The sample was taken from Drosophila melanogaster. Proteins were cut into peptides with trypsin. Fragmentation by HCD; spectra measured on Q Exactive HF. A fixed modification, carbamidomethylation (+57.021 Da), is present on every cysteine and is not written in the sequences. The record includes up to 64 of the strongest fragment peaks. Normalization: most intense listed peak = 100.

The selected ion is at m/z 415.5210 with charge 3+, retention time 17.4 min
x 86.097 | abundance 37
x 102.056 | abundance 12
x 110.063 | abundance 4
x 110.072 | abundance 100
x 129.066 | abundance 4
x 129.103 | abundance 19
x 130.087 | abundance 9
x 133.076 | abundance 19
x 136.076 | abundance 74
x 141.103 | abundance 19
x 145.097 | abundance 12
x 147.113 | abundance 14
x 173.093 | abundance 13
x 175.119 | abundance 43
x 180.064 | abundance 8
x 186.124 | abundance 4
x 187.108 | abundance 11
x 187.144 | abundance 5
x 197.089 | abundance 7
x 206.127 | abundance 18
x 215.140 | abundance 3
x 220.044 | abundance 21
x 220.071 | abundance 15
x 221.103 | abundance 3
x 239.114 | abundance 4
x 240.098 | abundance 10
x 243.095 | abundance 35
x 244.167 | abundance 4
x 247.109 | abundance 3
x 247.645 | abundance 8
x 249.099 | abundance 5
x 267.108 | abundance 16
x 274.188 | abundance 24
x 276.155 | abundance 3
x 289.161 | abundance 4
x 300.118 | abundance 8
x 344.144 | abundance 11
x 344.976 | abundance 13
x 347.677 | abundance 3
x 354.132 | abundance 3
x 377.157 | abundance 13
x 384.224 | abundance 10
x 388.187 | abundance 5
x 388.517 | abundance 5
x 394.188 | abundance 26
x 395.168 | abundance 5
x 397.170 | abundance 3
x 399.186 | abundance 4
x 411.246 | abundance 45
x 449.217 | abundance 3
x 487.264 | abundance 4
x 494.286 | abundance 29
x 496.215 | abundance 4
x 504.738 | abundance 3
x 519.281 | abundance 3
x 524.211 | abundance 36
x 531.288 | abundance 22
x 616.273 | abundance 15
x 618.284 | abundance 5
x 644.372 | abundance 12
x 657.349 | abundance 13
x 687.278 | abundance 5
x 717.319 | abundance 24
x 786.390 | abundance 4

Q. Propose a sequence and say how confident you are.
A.
#1 HEQEYM[Oxidation]HVR, 0.99

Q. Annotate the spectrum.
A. {"y1": 175.119, "y2": 274.188, "y3": 411.246, "y3^2": 206.127, "b2": 267.108, "b3": 395.168, "b4": 524.211, "b5": 687.278, "b5^2": 344.144, "y4-CH4SO": 494.286, "y5-CH4SO": 657.349, "y6-CH4SO": 786.390, "b2-H2O": 249.099, "b3-H2O": 377.157, "a2": 239.114, "a4": 496.215, "p-CH4SO^3": 394.188, "immonium E": 102.056, "immonium H": 110.072, "immonium Y": 136.076}

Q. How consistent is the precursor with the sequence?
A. +0.6 ppm, based on a calculated m/z of 415.5207.